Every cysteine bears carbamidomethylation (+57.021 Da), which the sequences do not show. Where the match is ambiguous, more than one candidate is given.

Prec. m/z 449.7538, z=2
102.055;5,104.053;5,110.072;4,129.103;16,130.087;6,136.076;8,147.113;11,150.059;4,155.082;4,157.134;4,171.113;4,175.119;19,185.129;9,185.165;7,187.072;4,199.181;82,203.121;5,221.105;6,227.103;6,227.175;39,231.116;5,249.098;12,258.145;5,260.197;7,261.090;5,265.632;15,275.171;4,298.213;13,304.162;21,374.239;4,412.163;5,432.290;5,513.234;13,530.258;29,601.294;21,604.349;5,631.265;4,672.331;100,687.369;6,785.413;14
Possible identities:
#1 LLAAPEER | 99%
Modifications: none; Elemental formula: C39H67N11O13; Theoretical neutral mass: 897.4920 Da; Intensity explained: 72%; Cleavages seen: 6 of 7; Measured neutral mass: 897.493 Da; Residues the ladder does not order: P5-E6
Marked peaks: immonium E at 102.055 | int. LA-CO at 157.134 | y1+ at 175.119 | int. LA at 185.129 | a2+ at 199.181 | int. PE at 227.103 | b2+ at 227.175 | y4++ at 265.632 | b3+ at 298.213 | y2+ at 304.162 | y4-NH3+ at 513.234 | y4+ at 530.258 | y5+ at 601.294 | y6+ at 672.331 | y7+ at 785.413

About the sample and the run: Proteins were proteolysed with trypsin. Spectra were recorded on Q Exactive HF using HCD fragmentation.